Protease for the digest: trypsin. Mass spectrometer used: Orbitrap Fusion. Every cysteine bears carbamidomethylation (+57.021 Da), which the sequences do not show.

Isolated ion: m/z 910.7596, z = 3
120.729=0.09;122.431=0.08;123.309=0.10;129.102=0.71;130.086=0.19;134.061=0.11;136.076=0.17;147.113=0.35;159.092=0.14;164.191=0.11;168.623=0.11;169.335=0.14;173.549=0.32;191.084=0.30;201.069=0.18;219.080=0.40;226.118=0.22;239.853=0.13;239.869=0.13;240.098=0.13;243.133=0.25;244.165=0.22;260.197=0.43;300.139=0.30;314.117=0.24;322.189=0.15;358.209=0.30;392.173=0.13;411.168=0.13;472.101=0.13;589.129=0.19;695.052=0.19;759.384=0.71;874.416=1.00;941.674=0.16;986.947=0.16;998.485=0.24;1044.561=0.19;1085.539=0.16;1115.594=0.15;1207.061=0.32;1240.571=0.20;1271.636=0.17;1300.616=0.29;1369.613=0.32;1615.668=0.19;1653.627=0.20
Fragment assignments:
y8: 874.42
y7: 759.38
y1-H2O: 129.10
y2: 260.20
b2: 219.08
y1: 147.11
y20++: 1207.06
b11: 1369.61
a2: 191.08
b3-H2O: 300.14
int. EI: 243.13
b10: 1240.57
b13: 1615.67
y1-NH3: 130.09
b2-H2O: 201.07
y10: 1115.59
Ranked matches:
  MSVEDFDRLFEMDKIDGPSEEIK, probability 90%
Modified residues: none; Molecular formula: C118H184N28O42S2; Precursor error: +0.2 ppm; Share of listed intensity explained: 53%; Backbone bonds with an ion: 9 of 22; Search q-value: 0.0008